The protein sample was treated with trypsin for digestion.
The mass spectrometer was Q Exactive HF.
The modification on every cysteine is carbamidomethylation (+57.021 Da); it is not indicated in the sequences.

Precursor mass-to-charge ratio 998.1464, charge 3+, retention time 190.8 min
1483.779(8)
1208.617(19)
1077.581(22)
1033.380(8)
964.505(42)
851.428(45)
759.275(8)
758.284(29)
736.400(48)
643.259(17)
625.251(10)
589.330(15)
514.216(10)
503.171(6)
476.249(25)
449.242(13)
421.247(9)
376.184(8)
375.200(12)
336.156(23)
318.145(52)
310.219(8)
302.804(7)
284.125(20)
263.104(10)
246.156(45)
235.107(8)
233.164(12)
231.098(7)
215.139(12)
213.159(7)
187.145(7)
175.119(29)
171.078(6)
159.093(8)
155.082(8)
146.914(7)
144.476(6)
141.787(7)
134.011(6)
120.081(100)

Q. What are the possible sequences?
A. STFIVGFPGETEEDFQMLLDFLTEAR 0.99

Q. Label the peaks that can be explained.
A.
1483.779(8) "y(12)"
1208.617(19) "y(10)"
1077.581(22) "y(9)"
1033.380(8) "none"
964.505(42) "y(8)"
851.428(45) "y(7)"
759.275(8) "none"
758.284(29) "none"
736.400(48) "y(6)"
643.259(17) "int. PGETEE"
625.251(10) "none"
589.330(15) "y(5)"
514.216(10) "int. PGETE"
503.171(6) "none"
476.249(25) "y(4)"
449.242(13) "b(4)"
421.247(9) "a(4)"
376.184(8) "none"
375.200(12) "y(3)"
336.156(23) "b(3)"
318.145(52) "b(3)-H2O"
310.219(8) "none"
302.804(7) "none"
284.125(20) "int. PGE"
263.104(10) "int. DF"
246.156(45) "y(2)"
235.107(8) "int. DF-CO"
233.164(12) "none"
231.098(7) "int. ET"
215.139(12) "int. LT"
213.159(7) "int. IV"
187.145(7) "int. LT-CO"
175.119(29) "y(1)"
171.078(6) "b(2)-H2O"
159.093(8) "none"
155.082(8) "int. PG"
146.914(7) "none"
144.476(6) "none"
141.787(7) "none"
134.011(6) "none"
120.081(100) "imm. F"

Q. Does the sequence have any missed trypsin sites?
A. No.

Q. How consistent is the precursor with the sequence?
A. Theory gives m/z 998.1477; the error is then -1.3 ppm.

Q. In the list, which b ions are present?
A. b3 and b4.

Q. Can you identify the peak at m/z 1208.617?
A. What appears at m/z 1208.617 is y(10), namely the last 10 residues (MLLDFLTEAR), charge 1+.